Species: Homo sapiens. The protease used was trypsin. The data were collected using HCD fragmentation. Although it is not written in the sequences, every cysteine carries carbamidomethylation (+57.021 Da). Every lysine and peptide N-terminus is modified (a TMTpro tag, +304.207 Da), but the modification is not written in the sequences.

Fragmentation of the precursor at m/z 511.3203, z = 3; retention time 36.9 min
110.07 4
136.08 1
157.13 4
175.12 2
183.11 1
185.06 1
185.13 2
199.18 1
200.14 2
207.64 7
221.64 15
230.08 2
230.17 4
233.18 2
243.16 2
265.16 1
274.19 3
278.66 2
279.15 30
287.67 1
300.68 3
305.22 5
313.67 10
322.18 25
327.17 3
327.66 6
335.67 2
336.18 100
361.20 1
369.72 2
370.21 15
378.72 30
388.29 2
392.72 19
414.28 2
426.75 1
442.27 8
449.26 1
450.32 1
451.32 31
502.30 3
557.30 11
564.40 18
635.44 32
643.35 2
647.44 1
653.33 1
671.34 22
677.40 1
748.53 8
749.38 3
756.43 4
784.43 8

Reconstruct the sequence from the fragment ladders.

Precursor m/z 511.3203 at 3+ works out to 1530.939 Da neutral mass.

y ladder (C-terminus first), start = water + proton (19.018):
y1 451.32: +432.30 = K(+304.21)
y2 564.40: +113.08 = L/I
y3 635.44: +71.04 = A
y4 748.53: +113.09 = L/I
From the end of the y ladder to the whole peptide (MH+): 783.42 = unidentified residues

From the N-terminus, the b series, with one proton (1.007) as its origin:
b1 442.27: +441.26 = H with the terminal +304.21
b2 557.30: +115.03 = D
b3 671.34: +114.04 = N
b4 784.43: +113.09 = L/I

The sequence assigned to this spectrum is HDNIIAIK, and its computed mass is 1530.938 Da. The steps do not tell L from I, so the letters chosen there are not shown by the ladders.

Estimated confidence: very high
Explained peaks: y1 +K 451.32 | y2 +I 564.40 | y3 +A 635.44 | y4 +I 748.53 | b1 +H 442.27 | b1++ 221.64 | b2 +D 557.30 | b2++ 279.15 | b3 +N 671.34 | b3++ 336.18 | b4 +I 784.43 | b4++ 392.72 | b5++ +I 449.26 | b3-H2O 653.33 | b3-H2O++ 327.17 | b3-NH3++ 327.66 | a1 414.28 | a3 643.35 | a4 756.43 | int IA-CO 157.13 | int IA 185.13 | int DN 230.08 | Imm-H 110.07 | cleaved tag 305.22